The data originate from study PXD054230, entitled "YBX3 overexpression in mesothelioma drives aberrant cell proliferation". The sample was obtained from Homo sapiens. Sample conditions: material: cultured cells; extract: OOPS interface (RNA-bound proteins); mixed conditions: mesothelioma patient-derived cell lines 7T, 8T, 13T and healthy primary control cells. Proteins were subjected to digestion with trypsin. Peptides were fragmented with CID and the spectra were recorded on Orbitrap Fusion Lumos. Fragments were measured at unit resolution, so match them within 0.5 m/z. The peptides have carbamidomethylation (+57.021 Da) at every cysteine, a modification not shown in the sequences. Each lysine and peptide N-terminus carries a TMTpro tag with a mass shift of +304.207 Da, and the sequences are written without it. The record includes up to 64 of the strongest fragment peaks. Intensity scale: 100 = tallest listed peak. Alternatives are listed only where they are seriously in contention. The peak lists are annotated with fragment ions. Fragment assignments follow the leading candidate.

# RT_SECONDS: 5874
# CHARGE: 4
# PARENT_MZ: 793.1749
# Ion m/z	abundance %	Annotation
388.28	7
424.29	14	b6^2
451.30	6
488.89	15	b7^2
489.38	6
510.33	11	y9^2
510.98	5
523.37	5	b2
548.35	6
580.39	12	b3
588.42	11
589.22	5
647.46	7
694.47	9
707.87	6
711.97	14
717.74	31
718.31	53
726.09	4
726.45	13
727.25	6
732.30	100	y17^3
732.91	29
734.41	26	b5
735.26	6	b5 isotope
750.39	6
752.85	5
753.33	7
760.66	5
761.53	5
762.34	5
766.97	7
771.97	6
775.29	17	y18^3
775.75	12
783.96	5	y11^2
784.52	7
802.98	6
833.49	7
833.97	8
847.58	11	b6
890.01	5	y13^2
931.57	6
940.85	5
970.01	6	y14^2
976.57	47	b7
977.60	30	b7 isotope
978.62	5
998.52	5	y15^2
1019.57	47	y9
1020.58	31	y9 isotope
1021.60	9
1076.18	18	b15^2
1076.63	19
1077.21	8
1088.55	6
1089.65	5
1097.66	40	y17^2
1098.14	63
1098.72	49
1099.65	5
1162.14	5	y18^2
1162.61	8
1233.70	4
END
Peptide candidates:
1) AFGPGLEPTGCIVDKPAEFTIDAR	0.99
Mods: only the fixed ones | Elemental formula: C130[13C]14H227N31[15N]4O42S | Share of listed intensity explained: 48% | Bond coverage: 10 of 23 | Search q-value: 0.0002 | Source protein: Filamin-C (FLNC, Q14315) | Observed mass: 3168.670 Da | Stretches of unproven order: A1-F2, P4-G5, P8-T9, I12-V13, D14-K15, P16-R24